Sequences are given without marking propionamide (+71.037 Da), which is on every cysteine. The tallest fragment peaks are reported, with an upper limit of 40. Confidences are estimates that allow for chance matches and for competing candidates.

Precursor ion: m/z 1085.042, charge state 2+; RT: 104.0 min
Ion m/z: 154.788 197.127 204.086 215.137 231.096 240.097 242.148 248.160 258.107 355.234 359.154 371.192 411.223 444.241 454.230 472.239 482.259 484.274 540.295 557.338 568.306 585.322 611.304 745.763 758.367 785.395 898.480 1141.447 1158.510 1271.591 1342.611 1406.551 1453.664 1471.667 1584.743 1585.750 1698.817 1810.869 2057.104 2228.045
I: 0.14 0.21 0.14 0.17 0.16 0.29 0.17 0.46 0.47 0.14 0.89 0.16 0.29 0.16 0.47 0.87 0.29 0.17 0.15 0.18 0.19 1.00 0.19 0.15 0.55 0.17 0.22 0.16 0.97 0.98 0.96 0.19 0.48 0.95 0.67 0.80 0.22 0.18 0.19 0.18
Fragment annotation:
y2	248.160
y3	411.223
y4	482.259
y5	611.304
y6	758.367
y10	1158.510
y11	1271.591
y12	1342.611
y13	1471.667
y14	1584.743
b2	215.137
b4	472.239
b5	585.322
b8	898.480
y13-H2O	1453.664
b2-H2O	197.127
b4-H2O	454.230
b5-NH3	568.306
a4	444.241
TE internal	231.096
EQ-H2O internal	240.097
QL internal	242.148
EQ internal	258.107
QLI internal	355.234
TEQ internal	359.154
EQL internal	371.192
EQLI internal	484.274
y14 iso1	1585.750
Assignment: ITEQLIEAINNGDFEAYTK 0.99
Elemental formula: C96H149N23O34 | Calculated mass: 2168.0637 Da | Matched intensity: 87% | Bond coverage: 12 of 18 | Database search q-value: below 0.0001 | Taxon: Homo sapiens | Observed mass: 2168.069 Da

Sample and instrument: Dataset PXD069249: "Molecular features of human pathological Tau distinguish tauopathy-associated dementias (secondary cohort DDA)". The sample originates from Homo sapiens. Experimental condition: material: brain tissue, Brodmann area 39; extract: sarkosyl-insoluble fraction; clinical group: progressive supranuclear palsy. The enzyme used for digestion was trypsin. Acquisition: HCD on Q Exactive HF.